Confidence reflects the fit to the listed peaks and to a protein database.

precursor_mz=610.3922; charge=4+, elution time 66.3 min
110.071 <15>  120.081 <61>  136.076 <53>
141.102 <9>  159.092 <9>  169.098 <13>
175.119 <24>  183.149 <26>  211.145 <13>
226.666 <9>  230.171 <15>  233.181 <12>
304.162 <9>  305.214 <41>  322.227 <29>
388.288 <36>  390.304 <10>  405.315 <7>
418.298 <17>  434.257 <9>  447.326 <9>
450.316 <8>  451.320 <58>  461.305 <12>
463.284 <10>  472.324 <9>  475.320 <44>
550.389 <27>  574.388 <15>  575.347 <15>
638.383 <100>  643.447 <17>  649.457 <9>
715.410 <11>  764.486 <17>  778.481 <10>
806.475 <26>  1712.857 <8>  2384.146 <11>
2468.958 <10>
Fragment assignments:
- y1, 451.320
- y2, 550.389
- y3, 649.457
- y4, 764.486
- b2, 475.320
- b3, 638.383
- b5, 806.475
- a2, 447.326
- a5, 778.481
- int PA-CO, 141.102
- int PA, 169.098
- int PL-CO, 183.149
- int PL, 211.145
- int PLK(+304.21), 643.447
- imm. Y, 136.076
- whole tag, 305.214
Hits: {"(+304.21)-GLYPAPLK(+304.21)IIDVVK(+304.21)": "firm, 98%"}
Modifications: a TMTpro tag on the N-terminus, a TMTpro tag on K8 and a TMTpro tag on K14 | Elemental formula: C98[13C]21H199N19[15N]6O27 | Monoisotopic mass: 2437.5494 Da | Precursor error: -4.0 ppm | Bonds covered: 7 of 13 | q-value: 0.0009 | Protein match: Trifunctional enzyme subunit alpha, mitochondrial (HADHA, P40939) | Residues the ladder does not order: G1-L2, P4-A5, P6-I10

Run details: Sampled organism(s): Homo sapiens. Experimental condition: strain: LNCaP; material: nuclear lysate. Enzyme: trypsin. Mass spectrometer: Orbitrap Exploris 480. Fragmentation method: HCD.